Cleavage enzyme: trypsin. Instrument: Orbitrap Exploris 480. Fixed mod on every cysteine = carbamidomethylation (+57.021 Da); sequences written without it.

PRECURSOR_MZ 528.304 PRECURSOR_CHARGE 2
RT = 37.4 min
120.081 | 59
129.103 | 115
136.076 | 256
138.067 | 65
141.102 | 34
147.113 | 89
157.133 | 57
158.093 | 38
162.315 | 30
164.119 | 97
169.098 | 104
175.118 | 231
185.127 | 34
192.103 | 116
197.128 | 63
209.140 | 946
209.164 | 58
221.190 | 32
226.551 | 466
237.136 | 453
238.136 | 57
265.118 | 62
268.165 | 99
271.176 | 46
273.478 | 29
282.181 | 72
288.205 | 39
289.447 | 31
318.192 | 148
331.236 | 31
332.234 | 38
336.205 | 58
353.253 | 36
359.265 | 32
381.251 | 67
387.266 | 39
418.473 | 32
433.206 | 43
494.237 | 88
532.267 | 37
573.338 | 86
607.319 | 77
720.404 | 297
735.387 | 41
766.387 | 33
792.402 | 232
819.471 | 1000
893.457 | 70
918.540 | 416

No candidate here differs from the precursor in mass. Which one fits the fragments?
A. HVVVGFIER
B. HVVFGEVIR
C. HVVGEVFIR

Best fit: B
The b and y ions that match come to 6 for A, 9 for B and 7 for C.

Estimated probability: 99%
Annotated peaks:
| m/z | ion |
|---|---|
| 120.081 | immonium F |
| 158.093 | y1-NH3 |
| 175.118 | y1 |
| 209.140 | a2 |
| 237.136 | b2 |
| 271.176 | y2-NH3 |
| 288.205 | y2 |
| 318.192 | b3-H2O |
| 336.205 | b3 |
| 387.266 | y3 |
| 433.206 | int(VFGE) |
| 573.338 | y5 |
| 720.404 | y6 |
| 819.471 | y7 |
| 918.540 | y8 |